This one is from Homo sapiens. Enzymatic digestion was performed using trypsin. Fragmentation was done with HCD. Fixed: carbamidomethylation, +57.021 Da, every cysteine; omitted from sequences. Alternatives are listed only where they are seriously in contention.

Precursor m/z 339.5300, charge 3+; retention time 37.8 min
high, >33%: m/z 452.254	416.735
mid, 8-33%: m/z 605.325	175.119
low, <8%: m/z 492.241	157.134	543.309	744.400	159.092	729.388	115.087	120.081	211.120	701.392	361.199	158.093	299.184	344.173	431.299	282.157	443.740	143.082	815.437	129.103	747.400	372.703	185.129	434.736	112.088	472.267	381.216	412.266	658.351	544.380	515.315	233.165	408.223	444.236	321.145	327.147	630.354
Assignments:
175.119  y1
361.199  y2
492.241  y3
605.325  y4
381.216  y5++
416.735  y6++
452.254  y7++
185.129  b2
412.266  b4
158.093  y1-NH3
344.173  y2-NH3
744.400  y5-NH3
372.703  y5-NH3++
815.437  y6-NH3
408.223  y6-NH3++
443.740  y7-NH3++
157.134  a2
115.087  internal AA-CO
143.082  internal AA
299.184  internal AAR
112.088  imm. R-NH3
159.092  imm. W
Rank 1: LAARIMWR
Confidence: 0.70
Other contenders: IAARMLWR, probability 0.20
More than one sequence is compatible with the scan.
Neutral mass: 1015.568 Da